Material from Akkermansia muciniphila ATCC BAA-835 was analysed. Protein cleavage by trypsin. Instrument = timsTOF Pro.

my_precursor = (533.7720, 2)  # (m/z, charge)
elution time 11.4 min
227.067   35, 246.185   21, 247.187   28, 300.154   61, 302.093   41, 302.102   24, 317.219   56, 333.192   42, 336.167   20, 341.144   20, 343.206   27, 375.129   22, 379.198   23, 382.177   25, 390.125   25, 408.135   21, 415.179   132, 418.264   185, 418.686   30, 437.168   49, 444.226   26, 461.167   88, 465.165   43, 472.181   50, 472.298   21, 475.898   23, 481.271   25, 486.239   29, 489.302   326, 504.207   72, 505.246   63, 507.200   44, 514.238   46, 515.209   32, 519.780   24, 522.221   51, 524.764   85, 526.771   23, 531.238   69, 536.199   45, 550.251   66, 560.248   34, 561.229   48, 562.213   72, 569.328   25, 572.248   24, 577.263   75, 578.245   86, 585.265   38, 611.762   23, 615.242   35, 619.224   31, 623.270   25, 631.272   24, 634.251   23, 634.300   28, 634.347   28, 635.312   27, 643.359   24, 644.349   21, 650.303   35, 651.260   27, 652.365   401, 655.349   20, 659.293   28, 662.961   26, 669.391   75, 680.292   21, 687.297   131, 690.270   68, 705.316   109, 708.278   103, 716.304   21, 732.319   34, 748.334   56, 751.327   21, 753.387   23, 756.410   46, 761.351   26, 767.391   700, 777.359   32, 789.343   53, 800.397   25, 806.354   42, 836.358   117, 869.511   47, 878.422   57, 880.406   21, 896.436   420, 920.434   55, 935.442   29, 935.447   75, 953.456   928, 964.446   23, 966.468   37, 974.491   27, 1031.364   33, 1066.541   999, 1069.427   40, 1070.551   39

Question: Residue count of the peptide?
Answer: The peptide has 10 residues.

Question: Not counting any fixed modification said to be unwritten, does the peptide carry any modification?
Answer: No reportable modification.

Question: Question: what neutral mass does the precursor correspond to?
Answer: Result 1065.529 Da; calc: (m/z − 1.00728) × 2.

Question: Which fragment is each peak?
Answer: 317.219: y3 +AVK, 418.264: y4 +T, 489.302: y5 +A, 652.365: y6 +Y, 767.391: y7 +D, 896.436: y8 +E, 953.456: y9 +G, 300.154: b3 +LGE, 415.179: b4 +D, 578.245: b5 +Y, 920.434: b9, 634.347: y6-H2O, 878.422: y8-H2O, 935.447: y9-H2O, 631.272: b6-H2O, 732.319: b7-H2O, 550.251: a5, 524.764: parent-H2O++, 1066.541: parent

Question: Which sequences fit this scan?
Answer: LGEDYATAVK (very strong)

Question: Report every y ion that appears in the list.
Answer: y3, y4, y5, y6, y7, y8 and y9.

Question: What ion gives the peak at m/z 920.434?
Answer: For m/z 920.434, the assignment is b9: the first 9 residues (LGEDYATAV), charge 1+.

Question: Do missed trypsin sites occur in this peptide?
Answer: Missed cleavages: none.

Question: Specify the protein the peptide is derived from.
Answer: HlyD family efflux transporter periplasmic adaptor subunit (Amuc_0694, B2UPZ6), residues 212 to 221.